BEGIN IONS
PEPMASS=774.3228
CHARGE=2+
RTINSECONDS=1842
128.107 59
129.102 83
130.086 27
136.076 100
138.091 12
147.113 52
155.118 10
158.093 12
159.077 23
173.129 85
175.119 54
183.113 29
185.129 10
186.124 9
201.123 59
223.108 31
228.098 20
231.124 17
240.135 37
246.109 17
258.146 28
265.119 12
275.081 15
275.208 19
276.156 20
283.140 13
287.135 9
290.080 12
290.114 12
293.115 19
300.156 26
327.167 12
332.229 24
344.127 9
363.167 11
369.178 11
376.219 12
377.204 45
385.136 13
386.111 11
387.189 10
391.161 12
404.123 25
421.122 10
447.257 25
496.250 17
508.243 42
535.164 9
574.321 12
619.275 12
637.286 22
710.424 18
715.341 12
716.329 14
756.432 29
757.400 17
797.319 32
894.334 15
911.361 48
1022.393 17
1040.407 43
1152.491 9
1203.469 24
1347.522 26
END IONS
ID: VTGSYENC(cam)EMTEK (very strong)
Mods: carbamidomethylation on C8
Theoretical neutral mass: 1546.6280 Da
Precursor mass error: +2.0 ppm
Explained intensity: 65%
Bonds covered: 11 of 12
Protein: 4-alpha-glucanotransferase (malQ, Q73JN0)
Location: 517-529
Taxon: Treponema denticola
Measured neutral mass: 1546.631 Da
Fragment ions:
ion	m/z
y1	147.113
y2	276.156
y3	377.204
y6	797.319
y9	1203.469
y11	1347.522
b2	201.123
b3	258.146
b5	508.243
b6	637.286
b8	911.361
b9	1040.407
y1-18	129.102
y1-17	130.086
b2-18	183.113
b3-18	240.135
b4-18	327.167
b6-18	619.275
b8-17	894.334
b9-18	1022.393
a2	173.129
internal TG	159.077
internal TGS-18	228.098
internal TGS	246.109
internal YE-28	265.119
internal NC(cam)	275.081
internal C(cam)E	290.080
internal YE	293.115
internal ENC(cam)-18	386.111
internal ENC(cam)	404.123
internal C(cam)EM	421.122
internal NC(cam)EM	535.164
imm Y	136.076

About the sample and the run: Sample from Treponema denticola ATCC 35405. The sample: strain: ATCC 35405. Digestion protease: trypsin. Run on Q Exactive, fragmented with HCD.